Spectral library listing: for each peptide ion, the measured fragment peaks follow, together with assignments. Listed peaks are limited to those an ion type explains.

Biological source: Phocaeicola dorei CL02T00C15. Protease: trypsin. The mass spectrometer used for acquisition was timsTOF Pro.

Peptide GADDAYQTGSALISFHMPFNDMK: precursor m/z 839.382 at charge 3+
MZ 359.1188, h 26, id b4
MZ 430.1574, h 95, id b5
MZ 465.1643, h 19, id DDAY internal
MZ 565.2228, h 17, id a6
MZ 593.2205, h 100, id b6
MZ 627.2764, h 12, id y10++
MZ 683.8121, h 19, id y11++
MZ 703.2678, h 16, id b7-H2O
MZ 721.2836, h 45, id b7
MZ 751.3489, h 23, id y6
MZ 775.8807, h 21, id y13++
MZ 804.3180, h 12, id b8-H2O
MZ 819.3956, h 24, id y14++
MZ 822.3176, h 19, id b8
MZ 833.3737, h 64, id p-H2O+++
MZ 847.9003, h 25, id y15++
MZ 882.3966, h 10, id y7
MZ 883.3841, h 9, id b17++
MZ 898.4310, h 63, id y16++
MZ 898.9382, h 78, id y16++ isotope
MZ 953.4546, h 10, id y17-H2O++
MZ 962.4581, h 86, id y17++
MZ 1043.9896, h 92, id y18++
MZ 1079.5057, h 24, id y19++
MZ 1194.5215, h 10, id y21++
Est. probability: 99%

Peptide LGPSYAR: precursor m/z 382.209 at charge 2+
MZ 246.1559, h 3, id y2
MZ 297.1573, h 10, id y5++
MZ 316.6569, h 4, id y6-H2O++
MZ 325.6636, h 4, id y6++
MZ 392.1937, h 3, id y3-NH3
MZ 409.2188, h 26, id y3
MZ 496.2505, h 76, id y4
MZ 518.2558, h 3, id b5
MZ 593.3024, h 45, id y5
MZ 632.3176, h 4, id y6-H2O
MZ 633.2982, h 8, id y6-NH3
MZ 650.3254, h 100, id y6
Est. probability: 99%